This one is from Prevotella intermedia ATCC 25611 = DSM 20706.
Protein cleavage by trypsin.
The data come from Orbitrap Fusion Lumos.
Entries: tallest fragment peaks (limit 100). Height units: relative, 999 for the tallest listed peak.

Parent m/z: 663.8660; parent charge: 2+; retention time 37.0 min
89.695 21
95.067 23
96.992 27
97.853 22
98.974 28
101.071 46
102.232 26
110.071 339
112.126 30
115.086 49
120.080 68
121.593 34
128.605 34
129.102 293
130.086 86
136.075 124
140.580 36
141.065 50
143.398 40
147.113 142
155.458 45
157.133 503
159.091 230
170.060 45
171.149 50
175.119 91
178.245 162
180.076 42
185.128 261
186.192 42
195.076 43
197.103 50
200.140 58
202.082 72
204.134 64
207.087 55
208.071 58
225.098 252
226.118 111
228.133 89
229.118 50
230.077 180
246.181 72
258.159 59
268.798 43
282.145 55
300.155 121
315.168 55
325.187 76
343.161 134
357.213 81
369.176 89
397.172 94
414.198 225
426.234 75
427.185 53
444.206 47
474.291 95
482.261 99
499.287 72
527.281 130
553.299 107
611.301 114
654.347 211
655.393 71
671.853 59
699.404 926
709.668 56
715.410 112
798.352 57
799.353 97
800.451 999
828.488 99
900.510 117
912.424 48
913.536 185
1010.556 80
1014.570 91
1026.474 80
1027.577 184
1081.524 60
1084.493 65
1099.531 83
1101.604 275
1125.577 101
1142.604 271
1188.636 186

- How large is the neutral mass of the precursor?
  By the relation M = (m/z − 1.00728) × 2, M is 1325.717 Da.

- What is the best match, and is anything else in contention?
  ALDNITPQVEVK
Estimated probability: 99%
Other contenders: -

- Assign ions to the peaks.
  y7	800.451
y6	699.404
a2	157.133
y1-H2O	129.102
y10	1142.604
b2	185.128
b4	414.198
y8	913.536
y9	1027.577
DN internal	230.077
y1	147.113
LDN internal	343.161
b5	527.281
b3	300.155
b6-NH3	611.301
PQ internal	226.118
PQVEV internal	553.299
y10-NH3	1125.577
y4	474.291
b4-NH3	397.172
NI internal	228.133
y1-NH3	130.086
y3-H2O	357.213
y9-NH3	1010.556
PQV internal	325.187
NITP internal	426.234
y2	246.181
a5	499.287
DN-CO internal	202.082
NI-CO internal	200.140
b3-H2O	282.145
LD internal	229.118
DNIT internal	444.206
Q immonium	101.071

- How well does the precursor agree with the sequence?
  The deviation from the calculated m/z of 663.8668 is -1.2 ppm.

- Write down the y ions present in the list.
  y1, y2, y4, y6, y7, y8, y9 and y10.

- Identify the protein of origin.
  Small ribosomal subunit protein uS7 (rpsG, A0A0S3UJC6), residues 67 to 78 (other genes whose proteins hold it: 1).

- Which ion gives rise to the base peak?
  For m/z 800.451, the assignment is y7: the last 7 residues (TPQVEVK), charge 1+.